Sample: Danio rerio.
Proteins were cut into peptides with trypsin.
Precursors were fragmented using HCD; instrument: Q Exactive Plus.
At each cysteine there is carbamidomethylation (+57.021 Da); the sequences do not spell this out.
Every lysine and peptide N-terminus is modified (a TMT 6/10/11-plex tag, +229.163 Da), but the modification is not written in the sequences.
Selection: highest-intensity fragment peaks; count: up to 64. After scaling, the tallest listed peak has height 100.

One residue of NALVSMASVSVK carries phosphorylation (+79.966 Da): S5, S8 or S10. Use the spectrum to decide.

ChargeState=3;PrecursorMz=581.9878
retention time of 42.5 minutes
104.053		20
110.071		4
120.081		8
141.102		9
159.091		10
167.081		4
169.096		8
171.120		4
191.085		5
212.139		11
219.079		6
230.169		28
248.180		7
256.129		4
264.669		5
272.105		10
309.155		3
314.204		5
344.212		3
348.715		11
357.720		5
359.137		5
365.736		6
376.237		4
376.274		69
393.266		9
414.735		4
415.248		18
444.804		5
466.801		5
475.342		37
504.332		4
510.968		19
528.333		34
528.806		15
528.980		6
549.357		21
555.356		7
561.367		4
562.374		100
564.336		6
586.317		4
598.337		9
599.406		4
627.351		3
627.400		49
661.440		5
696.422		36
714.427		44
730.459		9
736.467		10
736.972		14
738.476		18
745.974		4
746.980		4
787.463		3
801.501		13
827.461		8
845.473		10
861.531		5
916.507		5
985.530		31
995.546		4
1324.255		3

site: S8 | peptide: NALVSMAS[+79.9663]VSVK. S8, not S10, is consistent with y3 at 562.374 and y4 at 661.440. The site that agrees with b5 at 714.427, b6 at 845.473 and b7 at 916.507 is S8 and not S5.

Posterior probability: 0.99
Peaks accounted for: {"562.374": "y3", "376.274": "y1", "627.400": "b4", "714.427": "b5", "475.342": "y2", "696.422": "b5-H2O", "528.333": "b3", "985.530": "b8-H3PO4", "230.169": "whole tag", "104.053": "Imm-M", "415.248": "b2", "801.501": "y6-H3PO4", "845.473": "b6", "730.459": "y5-H3PO4", "827.461": "b6-H2O", "365.736": "y5-H3PO4++", "219.079": "int(SM)", "191.085": "int(SM-CO)", "661.440": "y4", "916.507": "b7", "599.406": "a4", "344.212": "b1"}